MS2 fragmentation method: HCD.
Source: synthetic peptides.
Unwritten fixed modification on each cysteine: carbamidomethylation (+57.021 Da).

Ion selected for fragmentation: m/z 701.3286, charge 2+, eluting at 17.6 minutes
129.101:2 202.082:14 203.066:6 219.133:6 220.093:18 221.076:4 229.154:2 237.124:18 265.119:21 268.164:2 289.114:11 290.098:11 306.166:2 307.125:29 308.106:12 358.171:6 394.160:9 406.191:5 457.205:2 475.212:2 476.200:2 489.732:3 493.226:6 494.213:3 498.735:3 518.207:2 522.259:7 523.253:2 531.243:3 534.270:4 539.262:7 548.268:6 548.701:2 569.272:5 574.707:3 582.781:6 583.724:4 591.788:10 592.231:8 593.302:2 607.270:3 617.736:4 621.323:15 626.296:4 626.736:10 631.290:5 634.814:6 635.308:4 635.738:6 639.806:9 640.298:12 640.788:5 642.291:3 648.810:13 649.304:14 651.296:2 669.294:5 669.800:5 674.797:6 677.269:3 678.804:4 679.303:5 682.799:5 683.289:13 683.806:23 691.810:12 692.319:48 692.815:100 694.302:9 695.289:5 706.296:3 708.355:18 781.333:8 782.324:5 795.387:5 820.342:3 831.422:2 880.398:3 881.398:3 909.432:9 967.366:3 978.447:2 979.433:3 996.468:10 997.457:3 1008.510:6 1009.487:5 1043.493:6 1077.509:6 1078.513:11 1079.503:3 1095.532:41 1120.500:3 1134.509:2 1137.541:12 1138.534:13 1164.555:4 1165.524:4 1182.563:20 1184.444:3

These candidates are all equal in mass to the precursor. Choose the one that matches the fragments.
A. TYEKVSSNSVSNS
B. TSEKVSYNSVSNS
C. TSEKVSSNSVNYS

Answer: A
Matched fragment ions of the b and y series: 25 for A, 14 for B and 2 for C.

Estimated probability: 0.99
Labelled peaks: 692.815: prec-NH3++, 692.319: prec-H2O++, 1095.532: b10+, 307.125: y3+, 265.119: b2+, 1182.563: b11+, 708.355: b6+, 237.124: a2+, 220.093: y2+, 621.323: b5+, 202.082: y2-H2O+, 648.810: b12++, 640.298: b12-NH3++, 1137.541: y11+, 289.114: y3-H2O+, 1078.513: b10-NH3+, 290.098: y3-NH3+, 591.788: b11++, 996.468: b9+, 694.302: y7+, 909.432: b8+, 394.160: b3+, 639.806: b12-H2O++, 781.333: y8+, 539.262: b10-H2O++, 522.259: b4+, 582.781: b11-H2O++, 493.226: y5+, 1077.509: b10-H2O+, 1008.510: y10+, 203.066: y2-NH3+, 548.268: b10++, 569.272: y11++, 406.191: y4+, 795.387: b7+, 1164.555: b11-H2O+, 1165.524: b11-NH3+, 642.291: y12-NH3++, 677.269: y7-NH3+, 498.735: b9++, 880.398: y9+, 489.732: b9-H2O++, 607.270: y6+, 1120.500: y11-NH3+, 979.433: b9-NH3+, 476.200: y5-NH3+, 475.212: y5-H2O+, 978.447: b9-H2O+